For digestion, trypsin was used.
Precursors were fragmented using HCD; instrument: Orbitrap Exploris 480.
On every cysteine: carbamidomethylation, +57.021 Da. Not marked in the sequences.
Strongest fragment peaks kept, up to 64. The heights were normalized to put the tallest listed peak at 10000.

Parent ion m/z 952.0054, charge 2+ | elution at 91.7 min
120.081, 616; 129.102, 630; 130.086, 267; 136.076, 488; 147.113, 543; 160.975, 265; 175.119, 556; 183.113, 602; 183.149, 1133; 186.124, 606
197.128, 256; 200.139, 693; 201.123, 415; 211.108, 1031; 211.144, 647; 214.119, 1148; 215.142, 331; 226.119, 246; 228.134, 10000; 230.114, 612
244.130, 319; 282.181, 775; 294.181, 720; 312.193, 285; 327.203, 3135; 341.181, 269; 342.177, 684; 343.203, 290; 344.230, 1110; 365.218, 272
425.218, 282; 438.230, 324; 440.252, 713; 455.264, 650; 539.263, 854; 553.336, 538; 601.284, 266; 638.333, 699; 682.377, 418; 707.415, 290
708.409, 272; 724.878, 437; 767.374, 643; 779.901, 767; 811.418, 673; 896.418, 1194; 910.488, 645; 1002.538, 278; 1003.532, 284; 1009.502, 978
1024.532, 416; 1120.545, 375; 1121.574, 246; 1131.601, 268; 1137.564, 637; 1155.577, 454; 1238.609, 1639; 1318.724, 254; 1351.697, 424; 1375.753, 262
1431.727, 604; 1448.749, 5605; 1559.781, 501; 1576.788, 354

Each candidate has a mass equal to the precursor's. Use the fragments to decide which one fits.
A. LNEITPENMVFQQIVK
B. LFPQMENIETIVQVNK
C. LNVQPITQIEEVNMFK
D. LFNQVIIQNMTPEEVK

Answer: C
The counts of b and y ions that match are 2 for A, 1 for B, 17 for C and 1 for D.

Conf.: 99%
Identified fragments: 120.081 imm F, 129.102 y1-H2O, 130.086 y1-NH3, 147.113 y1, 183.149 int(PI-CO), 186.124 int(NV-CO), 200.139 a2, 211.108 b2-NH3, 211.144 int(PI), 214.119 int(NV), 226.119 int(QP), 228.134 b2, 230.114 int(TQ), 294.181 y2, 312.193 int(PIT), 327.203 b3, 342.177 int(NVQ), 425.218 y3, 438.230 b4-NH3, 440.252 int(QPIT), 455.264 b4, 539.263 y4, 553.336 int(PITQI), 638.333 y5, 682.377 int(PITQIE), 724.878 y12++, 767.374 y6, 779.901 y13-H2O++, 896.418 y7, 1009.502 y8, 1120.545 y9-NH3, 1137.564 y9, 1238.609 y10, 1351.697 y11, 1431.727 y12-NH3, 1448.749 y12, 1559.781 y13-NH3, 1576.788 y13